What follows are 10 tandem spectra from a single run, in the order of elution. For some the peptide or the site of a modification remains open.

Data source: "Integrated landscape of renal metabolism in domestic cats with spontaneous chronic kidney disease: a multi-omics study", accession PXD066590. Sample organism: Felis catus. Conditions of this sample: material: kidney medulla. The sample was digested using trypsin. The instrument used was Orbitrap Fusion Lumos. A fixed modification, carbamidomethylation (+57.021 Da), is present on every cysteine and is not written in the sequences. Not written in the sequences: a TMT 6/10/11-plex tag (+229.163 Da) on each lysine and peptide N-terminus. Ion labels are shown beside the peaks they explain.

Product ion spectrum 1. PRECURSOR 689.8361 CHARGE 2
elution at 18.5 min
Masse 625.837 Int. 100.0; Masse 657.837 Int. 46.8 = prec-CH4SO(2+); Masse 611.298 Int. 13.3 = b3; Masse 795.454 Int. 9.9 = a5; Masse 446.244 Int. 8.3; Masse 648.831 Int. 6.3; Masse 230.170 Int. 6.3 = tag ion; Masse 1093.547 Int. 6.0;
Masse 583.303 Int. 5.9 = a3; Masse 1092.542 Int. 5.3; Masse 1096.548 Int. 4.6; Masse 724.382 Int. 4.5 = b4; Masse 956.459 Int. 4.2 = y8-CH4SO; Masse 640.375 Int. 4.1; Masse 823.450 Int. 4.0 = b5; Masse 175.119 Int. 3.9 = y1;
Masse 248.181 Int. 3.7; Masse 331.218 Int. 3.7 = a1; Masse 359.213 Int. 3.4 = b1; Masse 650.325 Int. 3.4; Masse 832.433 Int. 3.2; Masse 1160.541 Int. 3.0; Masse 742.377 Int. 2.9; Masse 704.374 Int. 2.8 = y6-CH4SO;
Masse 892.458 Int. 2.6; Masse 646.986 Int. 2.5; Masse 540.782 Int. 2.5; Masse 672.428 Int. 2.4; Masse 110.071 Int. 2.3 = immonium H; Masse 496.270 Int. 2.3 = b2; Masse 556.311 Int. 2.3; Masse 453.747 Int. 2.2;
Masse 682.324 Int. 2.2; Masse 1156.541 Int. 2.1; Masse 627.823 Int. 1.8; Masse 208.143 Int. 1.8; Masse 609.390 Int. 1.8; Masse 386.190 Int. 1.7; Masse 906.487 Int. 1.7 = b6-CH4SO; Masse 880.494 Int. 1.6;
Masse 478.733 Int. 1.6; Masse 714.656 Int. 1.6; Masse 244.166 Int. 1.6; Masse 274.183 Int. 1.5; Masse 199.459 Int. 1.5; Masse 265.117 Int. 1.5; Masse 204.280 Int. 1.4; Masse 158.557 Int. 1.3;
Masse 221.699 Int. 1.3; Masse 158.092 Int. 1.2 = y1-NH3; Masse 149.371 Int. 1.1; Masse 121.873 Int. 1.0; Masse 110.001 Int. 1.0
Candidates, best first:
1. EHDLVM(ox)SM(ox)R | 90%

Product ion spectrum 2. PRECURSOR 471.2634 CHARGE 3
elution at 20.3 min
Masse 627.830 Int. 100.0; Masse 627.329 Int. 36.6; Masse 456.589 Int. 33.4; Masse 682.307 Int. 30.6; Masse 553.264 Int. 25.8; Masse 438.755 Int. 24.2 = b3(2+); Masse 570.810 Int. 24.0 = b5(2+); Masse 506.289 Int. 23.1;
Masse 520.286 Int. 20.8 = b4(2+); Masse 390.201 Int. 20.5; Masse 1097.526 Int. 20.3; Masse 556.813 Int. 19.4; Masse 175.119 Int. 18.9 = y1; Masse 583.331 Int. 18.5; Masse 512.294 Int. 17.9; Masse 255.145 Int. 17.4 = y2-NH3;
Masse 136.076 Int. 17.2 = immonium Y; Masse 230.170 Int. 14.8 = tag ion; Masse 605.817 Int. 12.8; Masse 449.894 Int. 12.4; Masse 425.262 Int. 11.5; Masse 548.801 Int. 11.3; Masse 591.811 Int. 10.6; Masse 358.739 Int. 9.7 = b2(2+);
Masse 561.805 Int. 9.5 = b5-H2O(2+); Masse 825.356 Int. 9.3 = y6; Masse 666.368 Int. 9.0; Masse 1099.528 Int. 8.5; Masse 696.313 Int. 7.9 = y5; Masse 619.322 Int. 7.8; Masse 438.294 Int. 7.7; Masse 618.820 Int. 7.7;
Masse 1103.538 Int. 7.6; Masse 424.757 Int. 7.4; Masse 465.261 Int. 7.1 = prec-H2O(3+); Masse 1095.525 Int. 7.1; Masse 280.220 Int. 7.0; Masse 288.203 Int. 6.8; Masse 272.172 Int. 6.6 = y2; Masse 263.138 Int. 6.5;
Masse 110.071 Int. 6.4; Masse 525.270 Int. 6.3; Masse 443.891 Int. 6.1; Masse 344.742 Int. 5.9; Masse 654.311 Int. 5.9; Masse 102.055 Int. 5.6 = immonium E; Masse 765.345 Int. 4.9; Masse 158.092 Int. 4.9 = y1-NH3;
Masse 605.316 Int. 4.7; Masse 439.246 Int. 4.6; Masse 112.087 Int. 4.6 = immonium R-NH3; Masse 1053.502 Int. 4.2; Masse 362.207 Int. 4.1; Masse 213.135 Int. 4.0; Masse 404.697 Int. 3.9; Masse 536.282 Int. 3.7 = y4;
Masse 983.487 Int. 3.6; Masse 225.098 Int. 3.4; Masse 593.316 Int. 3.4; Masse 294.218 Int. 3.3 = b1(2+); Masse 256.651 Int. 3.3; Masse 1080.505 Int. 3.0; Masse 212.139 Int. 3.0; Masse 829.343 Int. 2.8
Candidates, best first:
1. KECYTPR | 99%

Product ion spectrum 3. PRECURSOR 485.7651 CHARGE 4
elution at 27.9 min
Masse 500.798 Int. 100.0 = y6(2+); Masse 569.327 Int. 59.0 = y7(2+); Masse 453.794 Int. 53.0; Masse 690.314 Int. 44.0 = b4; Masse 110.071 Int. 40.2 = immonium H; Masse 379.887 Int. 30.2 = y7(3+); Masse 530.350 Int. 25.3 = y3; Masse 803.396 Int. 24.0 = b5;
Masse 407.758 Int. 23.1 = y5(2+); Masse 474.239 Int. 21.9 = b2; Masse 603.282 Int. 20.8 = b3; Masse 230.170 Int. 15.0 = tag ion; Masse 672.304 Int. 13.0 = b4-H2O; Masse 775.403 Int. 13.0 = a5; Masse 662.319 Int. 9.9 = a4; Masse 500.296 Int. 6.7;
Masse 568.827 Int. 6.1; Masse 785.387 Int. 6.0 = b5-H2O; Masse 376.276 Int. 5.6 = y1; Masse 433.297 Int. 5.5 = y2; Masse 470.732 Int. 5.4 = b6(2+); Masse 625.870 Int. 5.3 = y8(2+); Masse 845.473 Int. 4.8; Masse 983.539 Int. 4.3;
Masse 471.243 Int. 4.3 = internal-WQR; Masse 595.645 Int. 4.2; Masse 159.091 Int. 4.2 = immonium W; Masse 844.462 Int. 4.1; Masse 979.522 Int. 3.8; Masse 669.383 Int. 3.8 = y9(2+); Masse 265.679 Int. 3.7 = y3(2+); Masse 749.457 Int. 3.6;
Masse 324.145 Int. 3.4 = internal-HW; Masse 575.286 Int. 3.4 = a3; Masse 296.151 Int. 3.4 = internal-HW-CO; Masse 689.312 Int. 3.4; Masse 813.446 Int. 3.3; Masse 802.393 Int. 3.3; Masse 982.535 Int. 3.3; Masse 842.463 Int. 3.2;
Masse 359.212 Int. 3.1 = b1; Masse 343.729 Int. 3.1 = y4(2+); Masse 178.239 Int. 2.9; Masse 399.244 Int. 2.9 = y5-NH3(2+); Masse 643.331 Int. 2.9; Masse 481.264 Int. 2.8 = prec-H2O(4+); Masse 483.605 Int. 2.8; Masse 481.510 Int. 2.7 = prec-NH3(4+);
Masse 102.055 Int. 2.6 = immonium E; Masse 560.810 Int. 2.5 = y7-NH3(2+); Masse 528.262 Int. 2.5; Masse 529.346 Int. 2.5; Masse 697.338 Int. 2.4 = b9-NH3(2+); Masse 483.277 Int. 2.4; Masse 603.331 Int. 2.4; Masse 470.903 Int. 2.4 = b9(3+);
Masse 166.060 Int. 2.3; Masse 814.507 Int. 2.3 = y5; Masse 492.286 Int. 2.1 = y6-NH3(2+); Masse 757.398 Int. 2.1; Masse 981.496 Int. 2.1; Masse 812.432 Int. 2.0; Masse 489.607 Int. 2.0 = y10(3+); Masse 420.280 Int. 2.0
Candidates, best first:
1. EDESIHWQRPGK | 99%

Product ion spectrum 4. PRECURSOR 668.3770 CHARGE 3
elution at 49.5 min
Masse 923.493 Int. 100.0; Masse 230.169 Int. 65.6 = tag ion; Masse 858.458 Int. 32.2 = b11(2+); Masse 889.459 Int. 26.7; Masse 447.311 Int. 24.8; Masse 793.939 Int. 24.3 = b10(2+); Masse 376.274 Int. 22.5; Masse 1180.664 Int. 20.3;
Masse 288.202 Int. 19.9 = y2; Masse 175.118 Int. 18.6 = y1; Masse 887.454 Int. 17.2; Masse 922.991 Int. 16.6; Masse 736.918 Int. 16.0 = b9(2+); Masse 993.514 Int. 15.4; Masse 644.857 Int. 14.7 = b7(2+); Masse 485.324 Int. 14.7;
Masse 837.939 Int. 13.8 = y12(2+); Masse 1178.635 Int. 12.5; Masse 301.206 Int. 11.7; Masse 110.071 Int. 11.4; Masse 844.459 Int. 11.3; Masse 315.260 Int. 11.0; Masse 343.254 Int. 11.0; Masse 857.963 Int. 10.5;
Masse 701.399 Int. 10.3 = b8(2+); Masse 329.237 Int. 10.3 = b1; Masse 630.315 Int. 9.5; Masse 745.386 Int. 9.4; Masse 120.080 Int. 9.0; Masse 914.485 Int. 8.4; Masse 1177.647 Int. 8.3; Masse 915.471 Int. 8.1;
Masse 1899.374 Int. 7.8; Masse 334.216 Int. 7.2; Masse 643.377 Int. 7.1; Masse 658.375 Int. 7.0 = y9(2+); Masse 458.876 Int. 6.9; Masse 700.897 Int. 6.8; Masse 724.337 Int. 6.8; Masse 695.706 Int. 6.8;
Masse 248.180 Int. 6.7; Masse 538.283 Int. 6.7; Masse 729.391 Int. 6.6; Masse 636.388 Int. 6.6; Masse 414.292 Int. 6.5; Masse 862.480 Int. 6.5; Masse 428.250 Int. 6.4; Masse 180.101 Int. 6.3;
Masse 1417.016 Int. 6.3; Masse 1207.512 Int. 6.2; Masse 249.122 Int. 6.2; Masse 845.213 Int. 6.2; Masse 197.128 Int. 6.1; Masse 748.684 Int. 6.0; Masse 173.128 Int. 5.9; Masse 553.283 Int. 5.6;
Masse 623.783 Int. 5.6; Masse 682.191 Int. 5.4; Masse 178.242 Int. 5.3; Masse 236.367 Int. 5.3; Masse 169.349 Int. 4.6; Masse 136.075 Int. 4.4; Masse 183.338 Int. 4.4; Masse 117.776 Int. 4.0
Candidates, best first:
1. VTEENKELANELR | 99%

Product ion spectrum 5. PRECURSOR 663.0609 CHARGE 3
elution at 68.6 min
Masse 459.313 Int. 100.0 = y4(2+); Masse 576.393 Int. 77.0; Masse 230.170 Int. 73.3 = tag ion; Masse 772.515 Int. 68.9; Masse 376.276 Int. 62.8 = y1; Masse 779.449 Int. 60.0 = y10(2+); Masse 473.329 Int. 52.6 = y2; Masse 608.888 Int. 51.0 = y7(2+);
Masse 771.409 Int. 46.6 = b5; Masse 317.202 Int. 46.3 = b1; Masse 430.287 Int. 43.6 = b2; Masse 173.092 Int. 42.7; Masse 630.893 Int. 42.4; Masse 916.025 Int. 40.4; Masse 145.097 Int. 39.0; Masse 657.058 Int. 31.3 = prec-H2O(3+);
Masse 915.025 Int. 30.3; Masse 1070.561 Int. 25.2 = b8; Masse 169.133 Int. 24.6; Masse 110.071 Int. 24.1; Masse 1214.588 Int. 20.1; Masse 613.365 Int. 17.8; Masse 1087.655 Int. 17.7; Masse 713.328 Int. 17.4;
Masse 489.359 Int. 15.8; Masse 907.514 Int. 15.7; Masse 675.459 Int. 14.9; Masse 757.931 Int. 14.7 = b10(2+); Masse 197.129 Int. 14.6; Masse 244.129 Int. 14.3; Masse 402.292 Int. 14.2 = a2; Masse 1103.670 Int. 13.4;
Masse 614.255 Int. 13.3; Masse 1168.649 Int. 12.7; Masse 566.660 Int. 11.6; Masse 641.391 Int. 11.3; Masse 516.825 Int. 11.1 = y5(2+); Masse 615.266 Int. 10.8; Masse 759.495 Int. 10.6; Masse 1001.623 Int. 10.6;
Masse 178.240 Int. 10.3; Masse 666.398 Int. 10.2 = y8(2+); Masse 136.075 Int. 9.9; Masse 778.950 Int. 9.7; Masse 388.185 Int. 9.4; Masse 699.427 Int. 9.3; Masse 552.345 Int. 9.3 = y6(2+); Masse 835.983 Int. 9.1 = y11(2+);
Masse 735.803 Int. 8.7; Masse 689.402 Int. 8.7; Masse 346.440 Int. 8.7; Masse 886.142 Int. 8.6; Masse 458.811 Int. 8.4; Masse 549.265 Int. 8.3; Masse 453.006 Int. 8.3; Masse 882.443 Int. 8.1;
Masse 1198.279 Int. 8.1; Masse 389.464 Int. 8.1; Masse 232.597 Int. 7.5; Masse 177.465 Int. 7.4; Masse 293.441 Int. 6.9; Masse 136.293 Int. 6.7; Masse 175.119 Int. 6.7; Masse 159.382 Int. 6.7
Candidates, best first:
1. SLPEDLADSKPK | 99%

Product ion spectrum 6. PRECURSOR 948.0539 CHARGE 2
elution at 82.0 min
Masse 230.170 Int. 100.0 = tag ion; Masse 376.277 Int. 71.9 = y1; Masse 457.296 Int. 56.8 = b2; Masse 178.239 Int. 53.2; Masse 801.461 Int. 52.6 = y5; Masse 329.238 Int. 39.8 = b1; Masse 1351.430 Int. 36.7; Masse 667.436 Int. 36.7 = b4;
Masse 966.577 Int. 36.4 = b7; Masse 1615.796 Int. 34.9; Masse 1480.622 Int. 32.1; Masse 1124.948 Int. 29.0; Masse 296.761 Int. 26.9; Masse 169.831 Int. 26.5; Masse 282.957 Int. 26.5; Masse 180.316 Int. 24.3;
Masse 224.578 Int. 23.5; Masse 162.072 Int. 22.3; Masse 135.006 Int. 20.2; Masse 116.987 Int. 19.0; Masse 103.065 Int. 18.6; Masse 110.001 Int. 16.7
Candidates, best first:
1. VQPLVEAQPNVDK | 99%

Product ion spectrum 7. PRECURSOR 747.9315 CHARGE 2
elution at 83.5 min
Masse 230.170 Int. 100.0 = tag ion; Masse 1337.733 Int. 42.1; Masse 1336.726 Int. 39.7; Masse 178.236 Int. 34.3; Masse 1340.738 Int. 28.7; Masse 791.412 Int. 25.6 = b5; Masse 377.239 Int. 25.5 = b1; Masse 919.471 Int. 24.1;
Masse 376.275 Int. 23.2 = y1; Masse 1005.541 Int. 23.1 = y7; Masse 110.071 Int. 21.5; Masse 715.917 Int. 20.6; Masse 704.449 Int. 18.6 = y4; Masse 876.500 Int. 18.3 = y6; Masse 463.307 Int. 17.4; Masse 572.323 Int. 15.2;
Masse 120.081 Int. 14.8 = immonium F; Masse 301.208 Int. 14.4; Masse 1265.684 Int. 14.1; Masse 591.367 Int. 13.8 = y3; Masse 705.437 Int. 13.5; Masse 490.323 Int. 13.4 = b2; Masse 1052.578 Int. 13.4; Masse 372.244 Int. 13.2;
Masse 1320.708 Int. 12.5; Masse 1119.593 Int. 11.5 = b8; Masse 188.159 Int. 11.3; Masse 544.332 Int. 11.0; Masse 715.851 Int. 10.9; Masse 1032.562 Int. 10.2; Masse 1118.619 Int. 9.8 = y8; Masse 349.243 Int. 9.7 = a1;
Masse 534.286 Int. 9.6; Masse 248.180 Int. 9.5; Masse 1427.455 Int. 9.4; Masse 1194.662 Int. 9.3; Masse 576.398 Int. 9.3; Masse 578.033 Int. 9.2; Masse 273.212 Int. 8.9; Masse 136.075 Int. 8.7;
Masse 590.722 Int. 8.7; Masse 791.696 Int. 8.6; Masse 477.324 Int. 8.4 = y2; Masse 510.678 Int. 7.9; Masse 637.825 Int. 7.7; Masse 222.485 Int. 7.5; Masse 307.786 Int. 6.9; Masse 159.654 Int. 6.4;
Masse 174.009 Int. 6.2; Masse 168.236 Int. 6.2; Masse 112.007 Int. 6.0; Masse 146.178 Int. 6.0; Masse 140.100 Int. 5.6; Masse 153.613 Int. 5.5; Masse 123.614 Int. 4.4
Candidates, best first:
1. FIEGDINTK | 99%

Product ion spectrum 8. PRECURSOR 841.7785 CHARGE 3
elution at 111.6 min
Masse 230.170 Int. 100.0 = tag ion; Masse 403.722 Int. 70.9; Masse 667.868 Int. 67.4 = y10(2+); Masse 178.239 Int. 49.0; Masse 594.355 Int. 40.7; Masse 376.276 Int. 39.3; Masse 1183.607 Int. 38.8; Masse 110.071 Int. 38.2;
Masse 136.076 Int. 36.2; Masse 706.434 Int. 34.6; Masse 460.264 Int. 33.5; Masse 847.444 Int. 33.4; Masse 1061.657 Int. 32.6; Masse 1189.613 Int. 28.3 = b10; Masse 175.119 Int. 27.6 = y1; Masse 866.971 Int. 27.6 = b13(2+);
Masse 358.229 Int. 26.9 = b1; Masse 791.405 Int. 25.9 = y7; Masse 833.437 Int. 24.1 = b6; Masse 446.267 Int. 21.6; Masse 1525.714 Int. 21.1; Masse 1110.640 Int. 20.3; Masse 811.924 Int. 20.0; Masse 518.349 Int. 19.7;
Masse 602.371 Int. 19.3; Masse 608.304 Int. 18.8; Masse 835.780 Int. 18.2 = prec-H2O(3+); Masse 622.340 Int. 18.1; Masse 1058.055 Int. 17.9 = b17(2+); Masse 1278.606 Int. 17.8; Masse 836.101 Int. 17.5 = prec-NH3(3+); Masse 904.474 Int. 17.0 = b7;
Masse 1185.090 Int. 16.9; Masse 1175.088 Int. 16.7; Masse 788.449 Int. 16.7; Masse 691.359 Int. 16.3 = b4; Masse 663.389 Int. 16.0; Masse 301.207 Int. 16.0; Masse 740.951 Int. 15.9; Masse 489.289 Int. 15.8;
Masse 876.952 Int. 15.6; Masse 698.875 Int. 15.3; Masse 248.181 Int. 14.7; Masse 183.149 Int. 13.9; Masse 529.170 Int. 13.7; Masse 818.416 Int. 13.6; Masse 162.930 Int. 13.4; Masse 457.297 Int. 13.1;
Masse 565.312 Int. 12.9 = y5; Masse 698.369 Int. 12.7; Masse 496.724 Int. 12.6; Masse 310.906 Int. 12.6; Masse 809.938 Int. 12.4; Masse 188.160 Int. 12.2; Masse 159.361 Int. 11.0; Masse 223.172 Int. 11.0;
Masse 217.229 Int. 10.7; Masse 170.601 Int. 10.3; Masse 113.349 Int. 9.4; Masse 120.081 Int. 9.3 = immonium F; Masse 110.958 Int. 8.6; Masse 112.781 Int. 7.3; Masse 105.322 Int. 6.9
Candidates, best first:
1. QEGFAAALGDGKEPEGVFSR | 90%

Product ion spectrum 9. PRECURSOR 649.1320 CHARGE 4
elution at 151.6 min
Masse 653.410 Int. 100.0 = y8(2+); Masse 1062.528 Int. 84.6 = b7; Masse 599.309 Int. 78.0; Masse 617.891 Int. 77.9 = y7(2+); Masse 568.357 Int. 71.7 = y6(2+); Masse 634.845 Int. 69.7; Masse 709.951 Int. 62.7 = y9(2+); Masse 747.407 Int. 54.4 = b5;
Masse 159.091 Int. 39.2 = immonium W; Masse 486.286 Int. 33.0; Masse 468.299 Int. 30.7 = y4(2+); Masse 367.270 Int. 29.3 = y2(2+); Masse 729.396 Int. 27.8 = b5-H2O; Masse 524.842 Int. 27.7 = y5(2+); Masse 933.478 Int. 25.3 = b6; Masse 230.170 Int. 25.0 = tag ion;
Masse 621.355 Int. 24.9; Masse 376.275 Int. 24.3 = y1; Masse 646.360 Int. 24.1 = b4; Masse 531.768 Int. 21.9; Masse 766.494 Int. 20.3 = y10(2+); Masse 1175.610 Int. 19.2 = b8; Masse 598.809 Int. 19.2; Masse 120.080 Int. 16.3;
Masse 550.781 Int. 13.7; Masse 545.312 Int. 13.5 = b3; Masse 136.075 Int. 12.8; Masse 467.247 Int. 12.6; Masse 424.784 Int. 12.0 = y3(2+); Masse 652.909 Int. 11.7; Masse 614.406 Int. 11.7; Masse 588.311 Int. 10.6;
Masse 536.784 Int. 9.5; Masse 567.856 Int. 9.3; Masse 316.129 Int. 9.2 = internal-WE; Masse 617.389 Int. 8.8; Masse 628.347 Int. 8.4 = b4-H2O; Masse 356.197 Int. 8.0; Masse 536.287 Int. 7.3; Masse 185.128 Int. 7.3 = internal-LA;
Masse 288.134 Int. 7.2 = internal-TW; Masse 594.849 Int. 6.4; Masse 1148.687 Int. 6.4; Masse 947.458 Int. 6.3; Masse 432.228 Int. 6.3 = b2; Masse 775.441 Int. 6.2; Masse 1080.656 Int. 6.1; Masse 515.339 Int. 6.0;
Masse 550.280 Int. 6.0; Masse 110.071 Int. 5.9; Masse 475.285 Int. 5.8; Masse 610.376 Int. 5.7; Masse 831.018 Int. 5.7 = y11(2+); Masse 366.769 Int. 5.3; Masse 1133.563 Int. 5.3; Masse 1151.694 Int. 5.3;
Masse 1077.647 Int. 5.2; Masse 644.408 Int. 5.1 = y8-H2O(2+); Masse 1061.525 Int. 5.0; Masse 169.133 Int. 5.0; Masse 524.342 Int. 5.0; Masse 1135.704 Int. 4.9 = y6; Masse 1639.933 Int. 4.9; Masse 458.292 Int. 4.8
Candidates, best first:
1. DSITTWEILAVSLSDKK | 99%

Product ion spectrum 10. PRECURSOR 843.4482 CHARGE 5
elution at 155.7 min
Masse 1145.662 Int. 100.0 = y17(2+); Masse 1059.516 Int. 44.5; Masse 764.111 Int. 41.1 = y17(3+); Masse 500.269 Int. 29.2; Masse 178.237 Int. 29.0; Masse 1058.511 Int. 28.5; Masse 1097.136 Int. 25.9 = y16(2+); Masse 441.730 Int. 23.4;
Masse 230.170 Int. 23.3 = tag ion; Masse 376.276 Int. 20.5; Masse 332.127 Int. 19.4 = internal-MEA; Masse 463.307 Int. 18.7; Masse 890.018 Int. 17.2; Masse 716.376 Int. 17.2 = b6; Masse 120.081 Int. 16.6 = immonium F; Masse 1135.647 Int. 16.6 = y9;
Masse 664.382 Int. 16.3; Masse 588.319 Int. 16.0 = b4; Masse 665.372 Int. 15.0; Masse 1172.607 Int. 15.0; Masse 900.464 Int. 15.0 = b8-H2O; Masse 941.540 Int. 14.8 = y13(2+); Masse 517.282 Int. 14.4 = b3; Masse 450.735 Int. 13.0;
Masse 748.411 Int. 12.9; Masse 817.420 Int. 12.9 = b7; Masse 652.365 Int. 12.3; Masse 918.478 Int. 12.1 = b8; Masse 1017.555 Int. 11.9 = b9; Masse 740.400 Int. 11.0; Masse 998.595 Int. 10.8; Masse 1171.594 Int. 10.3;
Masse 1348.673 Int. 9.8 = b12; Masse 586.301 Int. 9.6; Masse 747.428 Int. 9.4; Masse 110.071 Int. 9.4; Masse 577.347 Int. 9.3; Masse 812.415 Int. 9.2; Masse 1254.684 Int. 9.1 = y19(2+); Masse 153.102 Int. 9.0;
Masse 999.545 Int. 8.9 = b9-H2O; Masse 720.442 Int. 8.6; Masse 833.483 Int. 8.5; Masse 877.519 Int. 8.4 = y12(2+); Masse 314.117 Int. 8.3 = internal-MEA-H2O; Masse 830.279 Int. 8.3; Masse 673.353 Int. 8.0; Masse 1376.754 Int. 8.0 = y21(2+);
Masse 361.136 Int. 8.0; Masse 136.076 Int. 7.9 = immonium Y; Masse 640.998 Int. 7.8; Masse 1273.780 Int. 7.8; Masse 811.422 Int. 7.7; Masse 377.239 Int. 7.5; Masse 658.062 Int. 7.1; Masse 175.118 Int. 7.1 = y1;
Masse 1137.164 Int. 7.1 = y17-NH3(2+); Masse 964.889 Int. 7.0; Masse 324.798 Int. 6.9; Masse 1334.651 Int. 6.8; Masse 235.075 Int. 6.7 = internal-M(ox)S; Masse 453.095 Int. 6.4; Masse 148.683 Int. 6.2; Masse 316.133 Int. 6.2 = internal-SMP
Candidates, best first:
1. GTEAAGTTVMEAIPM(ox)SMPPTIQFNKPFVIILYDR | 55%
2. GTEAAGTTVMEAIPMSM(ox)PPTIQFNKPFVIILYDR | 30%
These differ only in where the modification sits.
Looks chimeric with: FFQSFGDLSSADAIM(ox)SNSK (3+, m/z 842.76): y1 376.276, y2 463.307, y3 577.347, b3 652.365, y4 664.382, y5 811.422, b7 1058.511, b8 1171.594